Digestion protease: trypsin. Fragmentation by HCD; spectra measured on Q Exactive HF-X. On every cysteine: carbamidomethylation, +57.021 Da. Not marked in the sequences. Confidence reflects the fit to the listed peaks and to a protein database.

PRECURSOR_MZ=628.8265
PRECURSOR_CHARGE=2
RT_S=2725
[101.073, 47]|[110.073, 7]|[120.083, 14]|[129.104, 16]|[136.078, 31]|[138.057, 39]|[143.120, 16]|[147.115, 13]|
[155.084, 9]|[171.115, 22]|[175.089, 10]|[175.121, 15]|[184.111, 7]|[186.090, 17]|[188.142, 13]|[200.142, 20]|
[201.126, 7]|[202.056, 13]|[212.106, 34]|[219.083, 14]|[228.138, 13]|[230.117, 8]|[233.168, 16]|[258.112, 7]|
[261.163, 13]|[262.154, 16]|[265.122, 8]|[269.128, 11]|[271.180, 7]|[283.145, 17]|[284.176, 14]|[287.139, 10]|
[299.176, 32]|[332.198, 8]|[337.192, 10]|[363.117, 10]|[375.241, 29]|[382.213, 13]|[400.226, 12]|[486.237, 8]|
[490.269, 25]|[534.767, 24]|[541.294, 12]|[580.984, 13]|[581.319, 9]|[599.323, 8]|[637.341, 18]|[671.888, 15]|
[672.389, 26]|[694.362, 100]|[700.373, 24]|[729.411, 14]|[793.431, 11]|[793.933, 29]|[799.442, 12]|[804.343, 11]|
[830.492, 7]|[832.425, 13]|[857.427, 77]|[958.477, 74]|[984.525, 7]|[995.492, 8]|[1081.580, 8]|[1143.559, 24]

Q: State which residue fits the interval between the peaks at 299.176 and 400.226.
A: Gap: 101.050 | Match: threonine (T) | Residue mass: 101.048

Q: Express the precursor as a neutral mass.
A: Evaluating 2 × (m/z − 1.00728) gives 1255.638 Da.

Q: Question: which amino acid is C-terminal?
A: Arginine (R).

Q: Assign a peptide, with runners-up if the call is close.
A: LGQTYGFDISR (99%)

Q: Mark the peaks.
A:
175.121 y1
262.154 y2
375.241 y3
490.269 y4
637.341 y5
694.362 y6
857.427 y7
958.477 y8
1143.559 y10
171.115 b2
299.176 b3
400.226 b4
995.492 b9
534.767 y9-H2O²⁺
382.213 b4-H2O
143.120 a2
271.180 a3
186.090 internal GQ
201.126 internal IS
212.106 internal QT-H2O
230.117 internal QT
265.122 internal TY
269.128 internal GQT-H2O
287.139 internal GQT
101.073 imm Q
120.083 imm F
136.078 imm Y

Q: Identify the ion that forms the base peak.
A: mz=694.362; ion=y6; description=the last 6 residues (GFDISR), charge 1+

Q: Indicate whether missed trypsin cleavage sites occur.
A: The peptide contains none.